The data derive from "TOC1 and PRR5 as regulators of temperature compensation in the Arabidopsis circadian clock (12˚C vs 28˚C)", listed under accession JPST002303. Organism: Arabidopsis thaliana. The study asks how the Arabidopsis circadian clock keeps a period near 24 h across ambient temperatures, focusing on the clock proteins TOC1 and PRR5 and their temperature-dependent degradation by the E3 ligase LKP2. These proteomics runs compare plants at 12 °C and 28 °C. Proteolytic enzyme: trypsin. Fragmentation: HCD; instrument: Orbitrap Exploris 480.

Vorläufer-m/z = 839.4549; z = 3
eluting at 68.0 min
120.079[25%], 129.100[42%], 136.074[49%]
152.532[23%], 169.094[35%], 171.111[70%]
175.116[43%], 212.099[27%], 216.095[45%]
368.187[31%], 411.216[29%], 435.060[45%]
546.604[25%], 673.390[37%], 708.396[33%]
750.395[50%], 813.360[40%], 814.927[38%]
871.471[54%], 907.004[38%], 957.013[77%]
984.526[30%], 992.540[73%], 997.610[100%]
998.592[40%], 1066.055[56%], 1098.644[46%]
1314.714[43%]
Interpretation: LGSQFATAIQNASETPKVQVATVR - probable, 90%
Modifications: none
Chemical formula: C109H182N32O36
Mass error: +1.4 ppm
Cleavages seen: 10 of 23
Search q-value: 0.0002
Precursor neutral mass: 2515.343 Da
Fragment annotation:
ion	m/z
y9	997.61
y18++	957.01
y19++	992.54
b2	171.11
y20++	1066.06
y14++	750.40
y10	1098.64
int SQ	216.10
y1	175.12
y12	1314.71
y6	673.39
b4-H2O	368.19
immonium F	120.08